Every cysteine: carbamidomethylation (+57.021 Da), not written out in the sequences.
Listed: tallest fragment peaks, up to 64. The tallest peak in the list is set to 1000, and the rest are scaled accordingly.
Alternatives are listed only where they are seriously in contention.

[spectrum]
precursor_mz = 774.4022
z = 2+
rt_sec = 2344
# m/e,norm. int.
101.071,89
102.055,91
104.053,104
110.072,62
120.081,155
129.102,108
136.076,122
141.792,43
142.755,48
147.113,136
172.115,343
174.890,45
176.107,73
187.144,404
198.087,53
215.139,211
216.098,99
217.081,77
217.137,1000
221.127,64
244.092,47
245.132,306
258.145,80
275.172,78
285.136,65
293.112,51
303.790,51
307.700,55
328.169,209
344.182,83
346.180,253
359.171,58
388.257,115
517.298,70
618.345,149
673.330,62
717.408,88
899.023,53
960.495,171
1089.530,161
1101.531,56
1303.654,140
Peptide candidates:
#1 MITLENEVTELQK (confident, 99%)
Molecular formula: C66H114N16O24S; Mass error: -0.9 ppm; Cleavages seen: 10 of 12; Protein: Leucine-rich repeat-containing protein DDB_G0290503 isoform X1 (LOC106569441, A0ABM3CUI0); Location: 276-288; Specificity: one end was not made by the enzyme; Order not fixed by the main ion series: M1-I2, N6-E7
Peak assignments:
y1 +K	147.11
y2 +Q	275.17
y3 +L	388.26
y4 +E	517.30
y5 +T	618.35
y6 +V	717.41
y8 +NE	960.50
y9 +E	1089.53
b2 +MI	245.13
b3 +T	346.18
y1-H2O	129.10
y2-NH3	258.15
b3-H2O	328.17
a2	217.14
int. IT-CO	187.14
int. IT	215.14
int. EN-CO	216.10
int. EN	244.09
int. TLE	344.18
imm. Q	101.07
imm. E	102.06
imm. M	104.05

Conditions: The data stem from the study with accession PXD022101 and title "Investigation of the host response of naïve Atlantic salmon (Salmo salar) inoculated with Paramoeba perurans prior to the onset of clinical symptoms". Organism: Salmo salar. The sample: material: blood serum. Peptides were generated by digestion with trypsin. MS2 spectra: HCD, acquired on Q Exactive.